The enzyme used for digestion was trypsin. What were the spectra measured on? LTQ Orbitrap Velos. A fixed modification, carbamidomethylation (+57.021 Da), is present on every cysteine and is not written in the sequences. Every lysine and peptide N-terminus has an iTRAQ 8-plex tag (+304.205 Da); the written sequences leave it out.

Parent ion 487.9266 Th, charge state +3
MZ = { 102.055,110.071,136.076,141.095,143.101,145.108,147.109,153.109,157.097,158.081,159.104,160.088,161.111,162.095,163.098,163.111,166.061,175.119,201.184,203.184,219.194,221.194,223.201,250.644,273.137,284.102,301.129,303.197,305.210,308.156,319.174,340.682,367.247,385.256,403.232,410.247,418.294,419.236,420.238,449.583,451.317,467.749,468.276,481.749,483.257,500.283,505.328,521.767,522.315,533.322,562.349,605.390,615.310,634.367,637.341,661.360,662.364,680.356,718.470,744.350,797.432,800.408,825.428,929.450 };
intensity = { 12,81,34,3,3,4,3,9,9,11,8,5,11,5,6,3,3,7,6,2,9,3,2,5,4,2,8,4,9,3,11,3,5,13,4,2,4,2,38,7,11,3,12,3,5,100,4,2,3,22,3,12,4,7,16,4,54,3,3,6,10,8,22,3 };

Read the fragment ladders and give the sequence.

Converting the precursor at m/z 487.9266 (3+) to neutral mass gives 1460.758 Da.

y ions read from the C-terminal end; the starting point is water plus a proton (19.018):
y(n) 403.232: +384.214 = an unresolved gap
y(n) 500.283: +97.051 = P
y(n) 637.341: +137.058 = H
y(n) 800.408: +163.067 = Y
y(n) 929.450: +129.042 = E
MH+ minus the last y ion: 532.32 = a gap consistent with D + L/I, or E + V, or M + P, after taking off the terminal +304.21

b ions, from the N-terminus, starting at a proton (1.007):
b1 420.238: +419.231 = D with the terminal +304.21
b2 533.322: +113.084 = L/I
b3 662.364: +129.042 = E
b4 825.428: +163.064 = Y

Combined: DLEYHP<384.214>. These steps give only the mass of each gap. L stands for leucine or isoleucine, which have the same mass.

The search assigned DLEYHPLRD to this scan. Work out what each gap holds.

The gap of 384.214 is LRD, calculated 384.212.
The whole peptide comes to 1460.757 Da, against 1460.758 measured.

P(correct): 99%
Peak annotations: Imm-E = 102.06, Imm-H = 110.07, Imm-Y = 136.08, y4++ = 250.64, int(YH) = 301.13, tag ion = 305.21, y5++ = 319.17, int(PLR) = 367.25, y3 = 403.23, b1 = 420.24, b5++ = 481.75, y4-NH3 = 483.26, y4 = 500.28, a2 = 505.33, y8++ = 521.77, b2 = 533.32, a3 = 634.37, y5 = 637.34, b3 = 662.36, a4 = 797.43, y6 = 800.41, b4 = 825.43, y7 = 929.45